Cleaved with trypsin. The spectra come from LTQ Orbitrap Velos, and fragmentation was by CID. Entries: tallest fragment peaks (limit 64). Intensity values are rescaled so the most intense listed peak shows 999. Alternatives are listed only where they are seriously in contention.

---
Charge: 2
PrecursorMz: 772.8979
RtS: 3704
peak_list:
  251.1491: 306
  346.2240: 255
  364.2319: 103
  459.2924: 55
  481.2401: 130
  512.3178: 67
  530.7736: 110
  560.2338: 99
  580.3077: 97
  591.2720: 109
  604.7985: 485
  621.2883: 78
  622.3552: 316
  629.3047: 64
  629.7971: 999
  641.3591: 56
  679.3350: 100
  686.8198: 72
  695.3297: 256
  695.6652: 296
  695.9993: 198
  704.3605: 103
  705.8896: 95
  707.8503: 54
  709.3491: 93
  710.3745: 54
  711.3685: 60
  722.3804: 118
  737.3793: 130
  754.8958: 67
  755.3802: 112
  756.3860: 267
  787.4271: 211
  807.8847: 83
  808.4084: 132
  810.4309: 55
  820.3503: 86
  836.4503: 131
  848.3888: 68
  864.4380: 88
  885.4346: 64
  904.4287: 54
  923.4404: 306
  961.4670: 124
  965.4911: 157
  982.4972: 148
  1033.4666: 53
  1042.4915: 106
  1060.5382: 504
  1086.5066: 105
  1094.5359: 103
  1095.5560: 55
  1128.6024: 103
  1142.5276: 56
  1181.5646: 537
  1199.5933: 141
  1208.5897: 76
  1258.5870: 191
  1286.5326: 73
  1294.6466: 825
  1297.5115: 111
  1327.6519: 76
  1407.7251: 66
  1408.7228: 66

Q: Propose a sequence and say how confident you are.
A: HLLSEEVDYIQAK (confidence 0.99)

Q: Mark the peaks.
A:
251.1491,b2
346.2240,b3-H2O
364.2319,b3
459.2924,y4
580.3077,b5
622.3552,y5
704.3605,y12++
709.3491,b6
737.3793,y6
808.4084,b7
836.4503,y7
923.4404,b8
965.4911,y8
1086.5066,b9
1094.5359,y9
1181.5646,y10
1199.5933,b10
1294.6466,y11
1327.6519,b11
1407.7251,y12
1408.7228,y12 13C

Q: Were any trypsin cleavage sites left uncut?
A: No site was missed.

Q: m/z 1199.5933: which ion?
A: mz=1199.5933; ion=b10; description=the first 10 residues (HLLSEEVDYI), charge 1+

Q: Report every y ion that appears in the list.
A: y4, y5, y6, y7, y8, y9, y10, y11 and y12.